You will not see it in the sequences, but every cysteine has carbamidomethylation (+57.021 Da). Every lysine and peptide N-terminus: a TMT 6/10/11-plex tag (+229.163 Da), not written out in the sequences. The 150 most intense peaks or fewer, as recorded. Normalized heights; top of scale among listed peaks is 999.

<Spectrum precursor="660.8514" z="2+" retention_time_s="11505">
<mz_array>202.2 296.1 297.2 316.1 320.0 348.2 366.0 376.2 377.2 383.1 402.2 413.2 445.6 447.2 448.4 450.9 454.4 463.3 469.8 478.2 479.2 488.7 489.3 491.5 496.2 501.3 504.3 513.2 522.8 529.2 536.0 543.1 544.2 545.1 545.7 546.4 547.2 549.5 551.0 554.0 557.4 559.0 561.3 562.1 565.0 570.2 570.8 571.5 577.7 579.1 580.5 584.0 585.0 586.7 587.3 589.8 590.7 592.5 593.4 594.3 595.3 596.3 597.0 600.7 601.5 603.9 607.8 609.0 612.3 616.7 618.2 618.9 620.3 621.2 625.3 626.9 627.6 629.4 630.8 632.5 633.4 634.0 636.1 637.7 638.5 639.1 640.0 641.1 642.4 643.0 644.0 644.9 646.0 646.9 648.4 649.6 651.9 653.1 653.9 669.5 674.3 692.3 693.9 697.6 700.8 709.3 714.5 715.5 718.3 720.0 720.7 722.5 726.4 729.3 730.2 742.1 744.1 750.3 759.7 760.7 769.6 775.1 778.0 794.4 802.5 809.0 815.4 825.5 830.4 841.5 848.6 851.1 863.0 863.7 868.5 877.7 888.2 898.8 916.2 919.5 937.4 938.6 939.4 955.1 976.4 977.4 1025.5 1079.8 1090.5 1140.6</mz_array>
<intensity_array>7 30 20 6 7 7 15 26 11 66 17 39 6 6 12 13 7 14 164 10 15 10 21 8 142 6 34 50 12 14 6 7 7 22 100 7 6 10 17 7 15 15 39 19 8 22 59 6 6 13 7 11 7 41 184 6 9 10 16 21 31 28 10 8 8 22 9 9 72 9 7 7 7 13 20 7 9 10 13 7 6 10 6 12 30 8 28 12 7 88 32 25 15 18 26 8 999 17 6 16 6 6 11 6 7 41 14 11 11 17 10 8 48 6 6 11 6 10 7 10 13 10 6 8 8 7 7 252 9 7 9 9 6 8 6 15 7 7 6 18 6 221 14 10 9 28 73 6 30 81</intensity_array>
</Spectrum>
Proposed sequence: GDPLGGVISNY
Probability: 99%
Other candidates: nothing close
Chemical formula: C56[13C]4H94N13[15N]O19 | Monoisotopic mass: 1319.6924 Da | Precursor mass error: -3.2 ppm | Explained intensity: 46% | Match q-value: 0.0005 | Precursor neutral mass: 1319.688 Da | Order not shown by the fragments: G1-L4, N10-Y11
Ions assigned:
  651.9 precursor-18^2+
  825.5 b7
  938.6 b8
  496.2 y4
  1025.5 b9
  612.3 b4
  383.1 y3
  726.4 b6
  709.3 y7
  296.1 y2
  594.3 b4-18
  939.4 b8 iso1

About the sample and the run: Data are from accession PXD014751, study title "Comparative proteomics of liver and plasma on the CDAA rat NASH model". Sample organism: Rattus norvegicus. Conditions of this sample: strain: Han Wistar (RjHan:WI); time: 12 weeks on diet; diet: CDAA and CSAA animals mixed in one TMT plex. Proteins were digested with trypsin. The instrument in this experiment was Orbitrap Fusion Lumos; ions were fragmented by CID. Fragment tolerance: 0.5 m/z.